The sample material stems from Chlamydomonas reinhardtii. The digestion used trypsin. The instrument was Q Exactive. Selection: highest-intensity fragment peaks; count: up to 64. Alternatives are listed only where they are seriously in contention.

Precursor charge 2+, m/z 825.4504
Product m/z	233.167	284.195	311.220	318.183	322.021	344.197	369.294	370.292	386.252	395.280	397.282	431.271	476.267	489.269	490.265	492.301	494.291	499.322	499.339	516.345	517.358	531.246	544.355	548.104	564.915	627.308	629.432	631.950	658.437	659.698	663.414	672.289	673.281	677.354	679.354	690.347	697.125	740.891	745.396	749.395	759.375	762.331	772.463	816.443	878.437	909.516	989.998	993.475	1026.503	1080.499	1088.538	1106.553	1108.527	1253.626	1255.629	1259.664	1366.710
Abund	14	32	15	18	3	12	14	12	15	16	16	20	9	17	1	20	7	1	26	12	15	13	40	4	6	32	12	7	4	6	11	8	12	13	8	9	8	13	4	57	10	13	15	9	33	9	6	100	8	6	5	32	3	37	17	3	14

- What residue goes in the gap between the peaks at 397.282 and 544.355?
  gap=147.073; residue=phenylalanine (F); residue mass=147.068

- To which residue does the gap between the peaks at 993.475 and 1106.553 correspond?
  Gap: 113.078 | Match: leucine or isoleucine (L/I) | Residue mass: 113.084

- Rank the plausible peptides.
  GLLLFIDEADAFLGR - 99%

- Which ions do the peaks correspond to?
  284.195 (b3), 318.183 (FLG internal), 397.282 (b4), 489.269 (LFID internal), 492.301 (y4), 544.355 (b5), 627.308 (y11++), 749.395 (y7), 772.463 (b7), 816.443 (precursor-H2O++), 878.437 (y8), 993.475 (y9), 1088.538 (y10-H2O), 1106.553 (y10), 1253.626 (y11), 1366.710 (y12)

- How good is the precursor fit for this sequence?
  Compared with the calculated m/z (825.4485), the error amounts to +2.3 ppm.